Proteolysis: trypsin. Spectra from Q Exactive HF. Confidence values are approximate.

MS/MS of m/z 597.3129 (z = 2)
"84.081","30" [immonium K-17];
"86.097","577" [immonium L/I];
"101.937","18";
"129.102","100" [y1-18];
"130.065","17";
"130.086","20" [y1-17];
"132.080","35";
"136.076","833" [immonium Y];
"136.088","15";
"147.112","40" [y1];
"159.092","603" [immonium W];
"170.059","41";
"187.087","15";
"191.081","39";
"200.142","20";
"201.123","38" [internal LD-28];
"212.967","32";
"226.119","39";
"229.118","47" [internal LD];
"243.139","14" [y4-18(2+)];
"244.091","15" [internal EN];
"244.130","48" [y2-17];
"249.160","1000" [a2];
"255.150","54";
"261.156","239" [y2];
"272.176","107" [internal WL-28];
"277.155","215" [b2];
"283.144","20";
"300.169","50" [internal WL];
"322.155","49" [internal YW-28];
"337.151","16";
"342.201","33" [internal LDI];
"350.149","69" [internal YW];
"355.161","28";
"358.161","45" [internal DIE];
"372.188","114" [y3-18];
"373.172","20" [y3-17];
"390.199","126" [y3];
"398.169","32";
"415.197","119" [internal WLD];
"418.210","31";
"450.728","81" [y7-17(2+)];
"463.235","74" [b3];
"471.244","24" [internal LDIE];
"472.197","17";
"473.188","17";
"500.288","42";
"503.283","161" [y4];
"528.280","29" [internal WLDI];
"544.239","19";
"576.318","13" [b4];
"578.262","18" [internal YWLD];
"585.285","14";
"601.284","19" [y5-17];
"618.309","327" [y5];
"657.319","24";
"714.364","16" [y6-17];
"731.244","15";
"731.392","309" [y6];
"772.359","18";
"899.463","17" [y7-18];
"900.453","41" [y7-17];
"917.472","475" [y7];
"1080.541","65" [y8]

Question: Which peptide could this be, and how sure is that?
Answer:
  LYWLDIENK (99%)

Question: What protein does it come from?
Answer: Low-density lipoprotein receptor-related protein 2 (LRP2, F1N6H1), residues 3237 to 3245.

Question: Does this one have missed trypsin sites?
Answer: Zero.

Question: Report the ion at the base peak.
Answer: m/z 249.160 = a2; the first 2 residues (LY), charge 1+, minus CO.